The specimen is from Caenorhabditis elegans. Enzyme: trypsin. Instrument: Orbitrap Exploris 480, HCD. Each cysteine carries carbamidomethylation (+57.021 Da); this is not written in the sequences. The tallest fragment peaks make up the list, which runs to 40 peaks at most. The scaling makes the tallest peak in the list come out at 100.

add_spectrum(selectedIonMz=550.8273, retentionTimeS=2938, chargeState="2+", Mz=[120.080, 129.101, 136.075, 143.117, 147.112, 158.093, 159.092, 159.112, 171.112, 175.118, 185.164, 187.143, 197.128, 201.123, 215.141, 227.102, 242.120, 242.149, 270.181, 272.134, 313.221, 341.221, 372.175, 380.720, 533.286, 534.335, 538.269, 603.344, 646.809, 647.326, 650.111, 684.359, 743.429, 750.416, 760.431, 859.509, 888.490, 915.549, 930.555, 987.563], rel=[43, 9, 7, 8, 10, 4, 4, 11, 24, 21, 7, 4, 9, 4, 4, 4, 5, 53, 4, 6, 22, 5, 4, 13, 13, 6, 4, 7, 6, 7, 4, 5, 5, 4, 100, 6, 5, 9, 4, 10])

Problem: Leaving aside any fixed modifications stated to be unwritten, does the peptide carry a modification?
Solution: Modifications to report: none.

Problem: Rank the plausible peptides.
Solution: LGAVPEIVFR
How sure: 99%

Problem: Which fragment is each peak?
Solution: 120.080 is Imm-F, 143.117 is a2, 158.093 is y1-NH3, 171.112 is b2, 175.118 is y1, 197.128 is VP internal, 227.102 is PE internal, 242.149 is b3, 313.221 is a4, 341.221 is b4, 380.720 is y6++, 534.335 is y4, 760.431 is y6, 859.509 is y7, 930.555 is y8, 987.563 is y9

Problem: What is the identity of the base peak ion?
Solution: The peak at m/z 760.431 is y6: the last 6 residues (PEIVFR), charge 1+.

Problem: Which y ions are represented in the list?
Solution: y1, y4, y6, y7, y8 and y9.

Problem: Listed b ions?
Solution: b2, b3 and b4.